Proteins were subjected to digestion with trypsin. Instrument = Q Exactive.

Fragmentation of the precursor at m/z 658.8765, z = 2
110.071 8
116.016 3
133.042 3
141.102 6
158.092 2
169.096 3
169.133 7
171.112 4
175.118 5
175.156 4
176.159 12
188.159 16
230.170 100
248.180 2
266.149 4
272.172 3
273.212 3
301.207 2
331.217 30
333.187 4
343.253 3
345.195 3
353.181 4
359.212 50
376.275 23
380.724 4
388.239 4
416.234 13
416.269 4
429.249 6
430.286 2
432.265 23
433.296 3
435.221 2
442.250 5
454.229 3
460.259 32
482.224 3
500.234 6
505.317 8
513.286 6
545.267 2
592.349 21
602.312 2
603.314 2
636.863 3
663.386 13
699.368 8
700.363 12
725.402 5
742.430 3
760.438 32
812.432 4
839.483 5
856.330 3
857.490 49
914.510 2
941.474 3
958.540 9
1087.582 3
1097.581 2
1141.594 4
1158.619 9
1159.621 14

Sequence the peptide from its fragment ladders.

Precursor record: m/z 658.8765 | charge 2+ | neutral mass 1315.738 Da.

y ladder as read from the C-terminus, with water plus a proton (19.018) as the base:
y1 376.275: +357.257 = K(+229.16)
y2 505.317: +129.042 = E
y3 592.349: +87.032 = S
y4 663.386: +71.037 = A
y5 760.438: +97.052 = P
y6 857.490: +97.052 = P
y7 958.540: +101.050 = T
Delta (MH+ - last y): 358.21 = E with the terminal +229.16

Reading from the N-terminal end, the b series starts at a proton (1.007):
b1 359.212: +358.205 = E with the terminal +229.16
b2 460.259: +101.047 = T
b? 725.402: +265.143 = a stretch of undetermined residues
b? 812.432: +87.030 = S
b? 941.474: +129.042 = E
Subtract the last b ion from the whole peptide (MH+, less water): 357.26 = K(+229.16)

The spectrum matches [+229.1629]-ETPPASEK[+229.1629], whose calculated mass is 1315.739 Da.

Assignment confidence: high
Peak identities: 141.102 (int. PA-CO), 169.096 (int. PA), 230.170 (intact tag), 266.149 (int. PPA), 331.217 (a1), 353.181 (int. PPAS), 359.212 (b1), 376.275 (y1), 380.724 (y5^2+), 429.249 (y6^2+), 432.265 (a2), 442.250 (b2-H2O), 460.259 (b2), 482.224 (int. PPASE), 505.317 (y2), 592.349 (y3), 663.386 (y4), 725.402 (b5), 742.430 (y5-H2O), 760.438 (y5), 812.432 (b6), 839.483 (y6-H2O), 857.490 (y6), 941.474 (b7), 958.540 (y7)